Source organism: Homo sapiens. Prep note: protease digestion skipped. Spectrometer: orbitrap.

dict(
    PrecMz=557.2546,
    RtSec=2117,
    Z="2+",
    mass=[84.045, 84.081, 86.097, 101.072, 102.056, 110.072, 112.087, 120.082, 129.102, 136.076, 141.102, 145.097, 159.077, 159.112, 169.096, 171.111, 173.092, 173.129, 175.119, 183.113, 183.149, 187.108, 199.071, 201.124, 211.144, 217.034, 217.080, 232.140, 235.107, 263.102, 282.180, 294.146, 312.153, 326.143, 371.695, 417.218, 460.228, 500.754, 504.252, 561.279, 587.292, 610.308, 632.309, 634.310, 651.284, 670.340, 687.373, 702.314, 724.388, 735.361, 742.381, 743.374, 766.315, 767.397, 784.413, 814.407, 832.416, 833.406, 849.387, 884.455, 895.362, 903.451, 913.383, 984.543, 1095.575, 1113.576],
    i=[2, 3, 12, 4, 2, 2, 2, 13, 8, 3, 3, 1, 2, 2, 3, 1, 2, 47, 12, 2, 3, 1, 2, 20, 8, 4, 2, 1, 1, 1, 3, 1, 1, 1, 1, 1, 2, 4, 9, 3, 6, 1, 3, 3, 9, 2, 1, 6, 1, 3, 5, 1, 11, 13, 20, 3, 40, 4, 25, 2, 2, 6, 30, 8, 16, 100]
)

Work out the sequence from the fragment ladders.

With m/z 557.2546 and charge 2+, the precursor has a neutral mass of 1112.495 Da.

y series, read from the C-terminus, starting from water plus a proton (19.018):
y1 175.119: +156.101 = R
y2 232.140: +57.021 = G
y4 417.218: +185.078 = a gap that may be A + N, or G + Q (this step gives no order)
y5 504.252: +87.034 = S
y6 651.284: +147.032 = M(+15.99)
y7 766.315: +115.031 = D
y8 913.383: +147.068 = F
Remainder from the last y ion to MH+: 200.12 = a gap that may be L/I + S, or T + V (this step gives no order)

That gives [200.12]FDM(+15.99)S[185.078]GR; these steps do not settle the rest.

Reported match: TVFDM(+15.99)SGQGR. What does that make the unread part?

The gap of 200.12 is TV, calculated 200.116.
The gap of 185.078 is GQ, calculated 185.080.
Total: 1112.492 Da calculated, 1112.495 Da from the precursor.

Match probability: 99%
Fragment assignments: {"a2": 173.13, "y8": 913.38, "y8-64": 849.39, "b2": 201.12, "imm(F)": 120.08, "y1": 175.12, "y7": 766.32, "y5": 504.25, "y6": 651.28, "y6-64": 587.29, "y7-64": 702.31, "imm(Q)": 101.07, "b2-18": 183.11, "y8-18": 895.36, "imm(R-17)": 112.09, "imm(Q-17)": 84.05, "y6^2": 326.14, "y4": 417.22, "y2": 232.14, "y6-64^2": 294.15}